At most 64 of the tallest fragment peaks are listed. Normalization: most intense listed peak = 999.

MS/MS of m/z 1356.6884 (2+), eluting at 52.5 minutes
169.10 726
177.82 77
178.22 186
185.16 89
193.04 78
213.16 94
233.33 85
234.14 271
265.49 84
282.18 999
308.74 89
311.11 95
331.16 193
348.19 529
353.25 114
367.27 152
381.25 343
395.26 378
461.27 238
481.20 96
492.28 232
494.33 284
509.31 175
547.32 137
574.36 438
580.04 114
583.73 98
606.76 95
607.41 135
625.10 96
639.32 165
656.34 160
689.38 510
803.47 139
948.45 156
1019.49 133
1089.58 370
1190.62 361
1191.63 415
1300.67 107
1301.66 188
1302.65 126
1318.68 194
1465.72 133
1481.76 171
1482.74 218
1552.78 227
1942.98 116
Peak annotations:
mz,ion
282.18,int(IPA)
169.10,int(PA)
348.19,y3
689.38,y6
574.36,y5
1191.63,y11 isotope
395.26,int(IPAL)
1089.58,y10
1190.62,y11
381.25,b4
494.33,b5
234.14,y2
461.27,y4
1552.78,y14
1318.68,y12
331.16,y3-NH3
1301.66,y12-NH3
509.31,int(PALLN)
1481.76,y13
656.34,int(PALLNM(+15.99))
607.41,b6
353.25,a4
1300.67,y12-H2O
311.11,int(M(+15.99)Y)
213.16,b2
185.16,a2
Proposed peptide: VIPALLNM(+15.99)YEAYQTGETIDLLNSK (high)
Modifications: oxidation on M8
Calculated monoisotopic mass: 2711.3728 Da
Cleavages seen: 14 of 23
Organism: Flavobacterium johnsoniae
Precursor neutral mass: 2711.362 Da
Order not fixed by the main ion series: V1-I2, P3-A4, N7-E10, G15-I18, S23-K24

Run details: The sample originates from Flavobacterium johnsoniae UW101. Conditions of this sample: strain: UW101; extract: SDS-PAGE gel bands, trypsin digest. Proteins were proteolysed with trypsin. The spectra were recorded on Orbitrap Fusion Lumos.